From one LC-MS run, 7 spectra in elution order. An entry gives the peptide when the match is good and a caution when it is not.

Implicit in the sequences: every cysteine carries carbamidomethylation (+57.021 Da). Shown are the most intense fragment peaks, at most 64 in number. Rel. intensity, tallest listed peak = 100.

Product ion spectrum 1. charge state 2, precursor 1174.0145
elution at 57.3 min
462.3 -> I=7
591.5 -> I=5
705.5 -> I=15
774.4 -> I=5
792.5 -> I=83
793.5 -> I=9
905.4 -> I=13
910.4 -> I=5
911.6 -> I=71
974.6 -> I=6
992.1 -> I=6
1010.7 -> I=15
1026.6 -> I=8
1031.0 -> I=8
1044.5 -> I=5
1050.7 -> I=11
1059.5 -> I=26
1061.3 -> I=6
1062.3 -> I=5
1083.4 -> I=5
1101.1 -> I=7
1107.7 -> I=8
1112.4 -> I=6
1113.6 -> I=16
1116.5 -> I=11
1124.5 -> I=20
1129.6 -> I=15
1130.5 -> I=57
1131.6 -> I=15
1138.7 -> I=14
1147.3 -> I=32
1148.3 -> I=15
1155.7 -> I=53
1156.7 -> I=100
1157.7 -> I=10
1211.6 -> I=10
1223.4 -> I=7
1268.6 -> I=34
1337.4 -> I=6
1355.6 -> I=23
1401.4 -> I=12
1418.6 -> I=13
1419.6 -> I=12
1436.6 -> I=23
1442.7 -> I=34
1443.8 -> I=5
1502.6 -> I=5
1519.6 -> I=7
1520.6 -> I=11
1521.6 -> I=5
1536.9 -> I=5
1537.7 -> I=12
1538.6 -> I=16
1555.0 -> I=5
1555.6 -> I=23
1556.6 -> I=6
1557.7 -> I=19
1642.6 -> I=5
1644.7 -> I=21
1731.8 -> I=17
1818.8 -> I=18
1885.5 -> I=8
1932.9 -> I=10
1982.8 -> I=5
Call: DNGQNSSSDSSGSNVLSNEDSIK[+6.0201]
Assignment confidence: confident
Runners-up: -
Peaks accounted for:
m/z 911.6: y8
m/z 1010.7: y9
m/z 1124.5: y10
m/z 1211.6: y11
m/z 1268.6: y12
m/z 1355.6: y13
m/z 1442.7: y14
m/z 1557.7: y15
m/z 1644.7: y16
m/z 1731.8: y17
m/z 1818.8: y18
m/z 1932.9: y19
m/z 1031.0: y20²⁺
m/z 1059.5: y21²⁺
m/z 1116.5: y22²⁺
m/z 905.4: b9
m/z 1223.4: b13
m/z 1337.4: b14
m/z 1436.6: b15
m/z 1061.3: b11-H2O
m/z 1418.6: b15-H2O
m/z 1419.6: b15-H2O isotope
m/z 1443.8: y14 isotope

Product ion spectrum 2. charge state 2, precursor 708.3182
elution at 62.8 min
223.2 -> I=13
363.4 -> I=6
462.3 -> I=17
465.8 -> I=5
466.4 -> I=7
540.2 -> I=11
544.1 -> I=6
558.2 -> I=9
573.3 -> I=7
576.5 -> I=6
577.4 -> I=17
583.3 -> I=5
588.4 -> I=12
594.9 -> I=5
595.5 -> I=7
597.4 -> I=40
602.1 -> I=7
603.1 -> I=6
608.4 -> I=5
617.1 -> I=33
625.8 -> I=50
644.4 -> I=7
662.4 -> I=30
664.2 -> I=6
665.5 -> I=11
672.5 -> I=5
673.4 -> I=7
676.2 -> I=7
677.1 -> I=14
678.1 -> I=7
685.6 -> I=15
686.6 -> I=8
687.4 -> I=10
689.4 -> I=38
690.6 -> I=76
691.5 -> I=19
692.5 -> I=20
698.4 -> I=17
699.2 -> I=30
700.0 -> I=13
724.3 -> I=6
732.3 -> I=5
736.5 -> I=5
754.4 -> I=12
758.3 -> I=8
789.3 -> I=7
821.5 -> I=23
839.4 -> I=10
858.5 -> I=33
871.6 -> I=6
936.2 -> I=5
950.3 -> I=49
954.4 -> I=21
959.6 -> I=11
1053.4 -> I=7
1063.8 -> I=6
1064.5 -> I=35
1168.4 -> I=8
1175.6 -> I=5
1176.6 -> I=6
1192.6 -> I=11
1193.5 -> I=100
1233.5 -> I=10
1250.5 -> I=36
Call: K[+6.0201]LDVDDEENEGF
Assignment confidence: confident
Runners-up: -
Peaks accounted for:
m/z 223.2: y2
m/z 724.3: y6
m/z 839.4: y7
m/z 954.4: y8
m/z 1053.4: y9
m/z 1168.4: y10
m/z 363.4: b3
m/z 462.3: b4
m/z 577.4: b5
m/z 692.5: b6
m/z 821.5: b7
m/z 950.3: b8
m/z 1064.5: b9
m/z 1193.5: b10
m/z 597.4: b10²⁺
m/z 1250.5: b11
m/z 625.8: b11²⁺
m/z 1175.6: b10-H2O
m/z 1176.6: b10-NH3
m/z 1233.5: b11-NH3
m/z 699.2: precursor-H2O²⁺

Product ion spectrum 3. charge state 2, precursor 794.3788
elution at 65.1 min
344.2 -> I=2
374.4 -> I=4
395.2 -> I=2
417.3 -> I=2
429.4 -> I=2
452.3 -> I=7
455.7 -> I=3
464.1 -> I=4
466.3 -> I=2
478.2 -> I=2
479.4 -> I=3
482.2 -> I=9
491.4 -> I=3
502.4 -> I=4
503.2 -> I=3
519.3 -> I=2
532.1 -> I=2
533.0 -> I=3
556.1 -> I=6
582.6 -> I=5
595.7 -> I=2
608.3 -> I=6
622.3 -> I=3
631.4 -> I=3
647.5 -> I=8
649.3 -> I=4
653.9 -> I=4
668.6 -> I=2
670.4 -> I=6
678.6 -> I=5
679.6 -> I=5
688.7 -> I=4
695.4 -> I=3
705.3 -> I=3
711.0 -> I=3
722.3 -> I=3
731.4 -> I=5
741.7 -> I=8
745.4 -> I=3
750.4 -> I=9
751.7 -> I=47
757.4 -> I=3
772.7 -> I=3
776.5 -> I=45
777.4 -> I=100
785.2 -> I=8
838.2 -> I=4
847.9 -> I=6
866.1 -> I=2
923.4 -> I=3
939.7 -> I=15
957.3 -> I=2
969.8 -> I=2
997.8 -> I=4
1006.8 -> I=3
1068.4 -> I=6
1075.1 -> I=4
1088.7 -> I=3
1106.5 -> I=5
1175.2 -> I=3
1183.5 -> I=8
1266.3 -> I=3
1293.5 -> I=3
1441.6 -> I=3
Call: EFQDETNEISLEK[+6.0201]
Assignment confidence: confident
Runners-up: -
Peaks accounted for:
m/z 395.2: y3
m/z 482.2: y4
m/z 939.7: y8
m/z 1183.5: y10
m/z 649.3: b5
m/z 750.4: b6
m/z 1106.5: b9
m/z 1441.6: y12-NH3
m/z 785.2: precursor-H2O²⁺

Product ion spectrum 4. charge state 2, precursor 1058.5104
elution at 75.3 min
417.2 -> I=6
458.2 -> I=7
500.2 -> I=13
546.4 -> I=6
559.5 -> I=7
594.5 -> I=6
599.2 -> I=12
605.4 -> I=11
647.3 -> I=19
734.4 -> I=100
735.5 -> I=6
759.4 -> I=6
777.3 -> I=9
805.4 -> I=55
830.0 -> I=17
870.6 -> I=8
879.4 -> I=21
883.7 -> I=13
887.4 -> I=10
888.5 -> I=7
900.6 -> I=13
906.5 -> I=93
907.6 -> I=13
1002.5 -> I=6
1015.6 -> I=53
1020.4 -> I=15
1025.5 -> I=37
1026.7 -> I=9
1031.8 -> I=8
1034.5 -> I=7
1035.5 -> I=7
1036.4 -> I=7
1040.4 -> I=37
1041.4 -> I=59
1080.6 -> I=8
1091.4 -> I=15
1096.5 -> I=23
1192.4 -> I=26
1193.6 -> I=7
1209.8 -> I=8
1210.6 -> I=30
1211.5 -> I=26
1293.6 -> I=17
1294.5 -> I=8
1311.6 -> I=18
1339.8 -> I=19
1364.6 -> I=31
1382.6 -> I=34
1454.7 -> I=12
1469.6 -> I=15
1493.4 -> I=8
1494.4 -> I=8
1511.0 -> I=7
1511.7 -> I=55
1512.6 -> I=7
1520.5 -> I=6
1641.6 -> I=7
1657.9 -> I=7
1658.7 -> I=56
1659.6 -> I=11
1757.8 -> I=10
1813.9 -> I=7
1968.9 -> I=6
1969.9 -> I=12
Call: GSDVVFGDQDALTASTENGVK[+6.0201]
Assignment confidence: fairly confident
Runners-up: -
Peaks accounted for:
m/z 1025.5: y10
m/z 1096.5: y11
m/z 1339.8: y13
m/z 1454.7: y14
m/z 1511.7: y15
m/z 1658.7: y16
m/z 830.0: y16²⁺
m/z 1757.8: y17
m/z 879.4: y17²⁺
m/z 458.2: b5
m/z 605.4: b6
m/z 777.3: b8
m/z 1020.4: b10
m/z 1091.4: b11
m/z 1641.6: y16-NH3
m/z 870.6: y17-H2O²⁺
m/z 759.4: b8-H2O
m/z 887.4: b9-H2O
m/z 1002.5: b10-H2O
m/z 1026.7: y10 isotope
m/z 1512.6: y15 isotope
m/z 1659.6: y16 isotope

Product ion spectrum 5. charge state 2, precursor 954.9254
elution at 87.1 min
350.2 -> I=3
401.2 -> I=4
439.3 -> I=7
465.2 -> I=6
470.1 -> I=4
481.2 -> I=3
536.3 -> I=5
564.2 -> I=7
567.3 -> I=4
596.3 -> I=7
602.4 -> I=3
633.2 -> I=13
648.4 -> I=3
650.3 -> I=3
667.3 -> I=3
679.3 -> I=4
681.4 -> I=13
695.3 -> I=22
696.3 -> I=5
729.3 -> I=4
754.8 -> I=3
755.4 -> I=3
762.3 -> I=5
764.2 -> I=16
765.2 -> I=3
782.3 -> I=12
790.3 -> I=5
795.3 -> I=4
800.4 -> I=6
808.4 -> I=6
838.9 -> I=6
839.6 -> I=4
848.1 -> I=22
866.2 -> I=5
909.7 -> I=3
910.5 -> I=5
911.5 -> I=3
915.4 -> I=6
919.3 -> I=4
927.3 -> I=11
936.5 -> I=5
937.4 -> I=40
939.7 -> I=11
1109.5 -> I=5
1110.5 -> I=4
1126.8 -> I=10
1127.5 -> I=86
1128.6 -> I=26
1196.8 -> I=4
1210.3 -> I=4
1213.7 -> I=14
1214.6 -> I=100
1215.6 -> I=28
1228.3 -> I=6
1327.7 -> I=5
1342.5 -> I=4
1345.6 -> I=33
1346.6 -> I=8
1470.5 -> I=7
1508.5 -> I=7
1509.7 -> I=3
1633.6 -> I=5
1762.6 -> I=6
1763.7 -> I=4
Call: VDWYMSPDDLNQYEK[+6.0201]
Assignment confidence: confident
Runners-up: -
Peaks accounted for:
m/z 800.4: y6
m/z 915.4: y7
m/z 1127.5: y9
m/z 1214.6: y10
m/z 1345.6: y11
m/z 1508.5: y12
m/z 754.8: y12²⁺
m/z 848.1: y13²⁺
m/z 401.2: b3
m/z 564.2: b4
m/z 695.3: b5
m/z 782.3: b6
m/z 1327.7: y11-H2O
m/z 764.2: b6-H2O
m/z 536.3: a4
m/z 667.3: a5
m/z 696.3: b5 isotope
m/z 1128.6: y9 isotope
m/z 1215.6: y10 isotope
m/z 1346.6: y11 isotope
m/z 1509.7: y12 isotope

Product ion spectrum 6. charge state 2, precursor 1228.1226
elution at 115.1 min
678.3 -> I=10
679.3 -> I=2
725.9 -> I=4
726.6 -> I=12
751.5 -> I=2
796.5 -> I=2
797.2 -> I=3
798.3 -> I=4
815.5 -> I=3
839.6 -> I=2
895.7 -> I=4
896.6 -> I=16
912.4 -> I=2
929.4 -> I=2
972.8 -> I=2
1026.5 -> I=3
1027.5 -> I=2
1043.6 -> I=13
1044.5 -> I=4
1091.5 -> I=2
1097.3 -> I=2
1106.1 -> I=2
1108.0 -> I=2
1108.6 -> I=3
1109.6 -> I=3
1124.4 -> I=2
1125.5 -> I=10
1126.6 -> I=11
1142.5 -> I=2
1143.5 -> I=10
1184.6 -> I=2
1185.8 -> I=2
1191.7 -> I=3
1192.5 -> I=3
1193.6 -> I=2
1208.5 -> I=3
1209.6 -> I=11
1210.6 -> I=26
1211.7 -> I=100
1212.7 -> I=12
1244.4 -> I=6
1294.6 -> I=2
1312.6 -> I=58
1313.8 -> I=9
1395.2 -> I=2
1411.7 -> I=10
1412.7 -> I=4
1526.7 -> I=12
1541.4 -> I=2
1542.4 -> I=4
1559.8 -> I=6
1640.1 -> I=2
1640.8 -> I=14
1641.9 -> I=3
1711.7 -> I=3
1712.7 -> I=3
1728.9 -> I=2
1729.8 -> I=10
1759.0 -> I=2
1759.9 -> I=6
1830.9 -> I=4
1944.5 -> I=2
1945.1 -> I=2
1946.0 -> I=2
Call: TALHSVSK[+4.0251]TPAIK[+4.0251]EEEEDGDER[+6.0201]
Assignment confidence: doubtful
Runners-up: -
Peaks accounted for:
m/z 1526.7: y13
m/z 1759.9: y15
m/z 929.4: b9
m/z 1026.5: b10
m/z 1210.6: b12
m/z 1729.8: b16
m/z 1411.7: y12-H2O
m/z 678.3: b7-H2O
m/z 1830.9: a17
m/z 679.3: b7-H2O isotope
m/z 1027.5: b10 isotope

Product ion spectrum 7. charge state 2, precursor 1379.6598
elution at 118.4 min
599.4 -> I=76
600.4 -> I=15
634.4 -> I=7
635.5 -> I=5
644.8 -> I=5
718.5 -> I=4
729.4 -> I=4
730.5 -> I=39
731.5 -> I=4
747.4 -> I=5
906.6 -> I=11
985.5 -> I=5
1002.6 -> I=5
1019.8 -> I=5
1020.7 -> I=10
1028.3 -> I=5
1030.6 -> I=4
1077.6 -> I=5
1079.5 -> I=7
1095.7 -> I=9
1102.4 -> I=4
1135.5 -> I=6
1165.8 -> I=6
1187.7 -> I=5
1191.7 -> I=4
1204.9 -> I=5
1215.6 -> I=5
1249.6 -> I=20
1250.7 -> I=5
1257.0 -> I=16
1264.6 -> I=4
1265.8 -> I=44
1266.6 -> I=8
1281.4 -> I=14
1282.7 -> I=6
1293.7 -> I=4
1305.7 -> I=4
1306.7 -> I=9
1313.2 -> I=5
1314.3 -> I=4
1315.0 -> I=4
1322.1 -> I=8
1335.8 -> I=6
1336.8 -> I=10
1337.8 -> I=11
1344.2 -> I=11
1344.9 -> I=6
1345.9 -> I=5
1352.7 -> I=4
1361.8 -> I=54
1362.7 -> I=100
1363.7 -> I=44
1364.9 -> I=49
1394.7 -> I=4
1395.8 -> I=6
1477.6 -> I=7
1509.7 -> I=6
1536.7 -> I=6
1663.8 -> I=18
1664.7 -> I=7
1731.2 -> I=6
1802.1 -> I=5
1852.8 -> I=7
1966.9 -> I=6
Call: DIPATFFSSEWIDNDNGLMPVEVR[+6.0201]
Assignment confidence: fairly confident
Runners-up: -
Peaks accounted for:
m/z 906.6: y8
m/z 1020.7: y9
m/z 1135.5: y10
m/z 1249.6: y11
m/z 1364.9: y12
m/z 1477.6: y13
m/z 1663.8: y14
m/z 1966.9: y17
m/z 1265.8: y22²⁺
m/z 1322.1: y23²⁺
m/z 1095.7: b10
m/z 1281.4: b11
m/z 1394.7: b12
m/z 1509.7: b13
m/z 1852.8: b16
m/z 718.5: y6-H2O
m/z 1002.6: y9-H2O
m/z 730.5: y13-H2O²⁺
m/z 1077.6: b10-H2O
m/z 1250.7: y11 isotope
m/z 1664.7: y14 isotope

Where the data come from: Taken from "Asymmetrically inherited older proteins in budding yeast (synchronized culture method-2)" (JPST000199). Sample organism: Saccharomyces cerevisiae. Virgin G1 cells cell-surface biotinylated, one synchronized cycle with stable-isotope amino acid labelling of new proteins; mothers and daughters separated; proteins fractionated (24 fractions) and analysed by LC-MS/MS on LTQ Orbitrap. Recorded for this sample: run type: fraction series; material: daughter cells; time: one synchronized cell cycle from virgin G1 cells; fraction: 1. Proteins were digested with trypsin. The peptides were measured on LTQ Orbitrap. MS2 resolution: low (0.5 m/z tolerance).